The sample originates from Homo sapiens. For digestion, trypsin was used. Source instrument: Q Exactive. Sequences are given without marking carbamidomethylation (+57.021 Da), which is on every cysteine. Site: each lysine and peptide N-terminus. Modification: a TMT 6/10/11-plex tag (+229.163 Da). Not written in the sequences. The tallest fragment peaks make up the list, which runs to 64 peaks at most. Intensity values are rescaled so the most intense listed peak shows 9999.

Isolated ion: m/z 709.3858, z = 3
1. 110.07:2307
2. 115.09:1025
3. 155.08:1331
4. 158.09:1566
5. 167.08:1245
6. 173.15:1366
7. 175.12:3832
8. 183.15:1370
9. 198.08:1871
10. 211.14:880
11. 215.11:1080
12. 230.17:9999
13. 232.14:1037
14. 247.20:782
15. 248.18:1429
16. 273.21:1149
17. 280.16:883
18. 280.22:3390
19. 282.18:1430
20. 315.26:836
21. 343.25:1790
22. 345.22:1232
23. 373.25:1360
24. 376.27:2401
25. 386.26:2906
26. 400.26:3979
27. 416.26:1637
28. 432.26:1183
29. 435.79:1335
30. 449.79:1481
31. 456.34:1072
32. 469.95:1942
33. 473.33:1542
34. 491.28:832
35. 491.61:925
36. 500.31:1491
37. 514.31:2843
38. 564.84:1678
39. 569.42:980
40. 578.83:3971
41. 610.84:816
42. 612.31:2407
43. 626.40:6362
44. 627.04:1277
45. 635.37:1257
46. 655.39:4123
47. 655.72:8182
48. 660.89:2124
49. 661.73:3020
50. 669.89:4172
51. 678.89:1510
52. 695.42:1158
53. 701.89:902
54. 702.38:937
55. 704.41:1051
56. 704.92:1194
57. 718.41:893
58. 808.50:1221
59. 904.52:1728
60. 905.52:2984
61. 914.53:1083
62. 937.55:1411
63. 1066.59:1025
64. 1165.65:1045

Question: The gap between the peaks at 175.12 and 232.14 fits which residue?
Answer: It works out to 57.02, which fits glycine (G) (residue mass 57.02).

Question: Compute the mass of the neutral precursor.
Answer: First m/z − 1.00728, then × 3: 2125.136 Da.

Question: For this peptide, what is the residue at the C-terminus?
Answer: Arginine [R].

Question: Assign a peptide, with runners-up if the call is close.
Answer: KM(ox)EVEELS(ph)PLALGR
P(correct): 0.99
Lower-ranked matches: none in contention

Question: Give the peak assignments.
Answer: 158.09 y1-NH3 | 175.12 y1 | 215.11 y2-NH3 | 230.17 tag ion | 232.14 y2 | 282.18 int. PLA | 345.22 y3 | 416.26 y4 | 432.26 b3++ | 610.84 b6++ | 626.40 y6 | 695.42 y7-H3PO4 | 701.89 b8-H3PO4++ | 702.38 b8-H3PO4++ 13C | 808.50 y8-H3PO4 | 937.55 y9-H3PO4 | 1066.59 y10-H3PO4 | 1165.65 y11-H3PO4

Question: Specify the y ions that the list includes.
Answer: y1, y2, y3, y4 and y6.

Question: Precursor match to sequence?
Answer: We calculate m/z 709.3826, so the error is +4.5 ppm.

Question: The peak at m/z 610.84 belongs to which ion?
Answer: The signal at m/z 610.84 corresponds to b6++, namely the first 6 residues (KMEVEE), charge 2+.